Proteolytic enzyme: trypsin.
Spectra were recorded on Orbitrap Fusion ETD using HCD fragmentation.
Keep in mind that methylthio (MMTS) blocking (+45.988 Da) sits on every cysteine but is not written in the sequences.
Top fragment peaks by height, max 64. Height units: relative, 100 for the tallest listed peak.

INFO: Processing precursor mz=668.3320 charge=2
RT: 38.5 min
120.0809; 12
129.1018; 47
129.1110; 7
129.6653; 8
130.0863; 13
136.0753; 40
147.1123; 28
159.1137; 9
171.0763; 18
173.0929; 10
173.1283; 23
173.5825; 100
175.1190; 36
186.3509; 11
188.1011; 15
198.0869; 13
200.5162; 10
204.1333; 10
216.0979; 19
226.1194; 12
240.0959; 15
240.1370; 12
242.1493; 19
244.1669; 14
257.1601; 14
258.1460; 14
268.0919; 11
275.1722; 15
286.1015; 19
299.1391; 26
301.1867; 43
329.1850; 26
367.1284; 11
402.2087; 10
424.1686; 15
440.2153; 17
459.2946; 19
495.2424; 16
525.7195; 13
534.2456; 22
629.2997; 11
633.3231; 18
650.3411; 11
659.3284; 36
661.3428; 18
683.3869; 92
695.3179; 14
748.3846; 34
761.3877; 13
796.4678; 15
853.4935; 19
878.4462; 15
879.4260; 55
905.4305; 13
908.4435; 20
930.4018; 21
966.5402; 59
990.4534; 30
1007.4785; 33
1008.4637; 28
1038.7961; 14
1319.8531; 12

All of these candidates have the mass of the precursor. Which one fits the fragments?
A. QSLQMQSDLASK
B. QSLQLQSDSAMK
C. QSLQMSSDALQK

C, i.e. QSLQMSSDALQK. Totals of matched b and y ions: 7 for A, 6 for B and 10 for C.

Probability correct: 99%
What each peak is:
879.4260  y8
129.1018  y1-H2O
301.1867  a3
659.3284  parent-H2O++
748.3846  y7
1007.4785  y9
990.4534  y9-NH3
147.1123  y1
329.1850  b3
930.4018  b9-H2O
216.0979  b2
459.2946  y4
661.3428  y6
440.2153  y8++
495.2424  y9-H2O++
275.1722  y2
188.1011  a2
258.1460  y2-NH3
257.1601  y2-H2O
130.0863  y1-NH3
198.0869  b2-H2O